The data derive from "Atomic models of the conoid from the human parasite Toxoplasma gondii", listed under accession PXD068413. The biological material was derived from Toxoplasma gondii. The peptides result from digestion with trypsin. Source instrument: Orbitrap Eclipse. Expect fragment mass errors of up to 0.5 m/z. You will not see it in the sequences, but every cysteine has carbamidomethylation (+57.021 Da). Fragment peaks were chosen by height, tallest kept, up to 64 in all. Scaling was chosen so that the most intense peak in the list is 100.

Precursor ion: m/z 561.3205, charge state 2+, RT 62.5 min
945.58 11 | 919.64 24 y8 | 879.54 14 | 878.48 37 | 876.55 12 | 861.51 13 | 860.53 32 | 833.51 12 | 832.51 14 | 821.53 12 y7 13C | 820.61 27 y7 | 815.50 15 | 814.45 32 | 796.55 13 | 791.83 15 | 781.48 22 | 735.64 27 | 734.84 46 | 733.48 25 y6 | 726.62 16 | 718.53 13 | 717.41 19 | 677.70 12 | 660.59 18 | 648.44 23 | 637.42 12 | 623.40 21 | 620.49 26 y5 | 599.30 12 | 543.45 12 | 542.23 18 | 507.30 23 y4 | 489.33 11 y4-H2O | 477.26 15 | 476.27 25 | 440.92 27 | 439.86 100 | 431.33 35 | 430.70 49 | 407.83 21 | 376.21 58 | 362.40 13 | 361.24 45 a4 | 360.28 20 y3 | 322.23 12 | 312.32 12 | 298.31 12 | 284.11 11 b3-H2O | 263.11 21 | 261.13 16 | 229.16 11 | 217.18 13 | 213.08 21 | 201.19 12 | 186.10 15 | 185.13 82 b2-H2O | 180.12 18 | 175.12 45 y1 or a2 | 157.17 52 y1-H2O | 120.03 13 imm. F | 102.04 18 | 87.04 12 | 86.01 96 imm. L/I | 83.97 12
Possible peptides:
- TTVSLLFANR	firm
Mods: none
Molecular formula: C50H84N14O15
Precursor mass error: +2.1 ppm
Explained intensity: 33%
Bonds covered: 6 of 9
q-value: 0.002
Source protein: NADH-cytochrome b5 reductase (TGME49_262910, A0A125YK00)
Species: Toxoplasma gondii
Observed mass: 1120.626 Da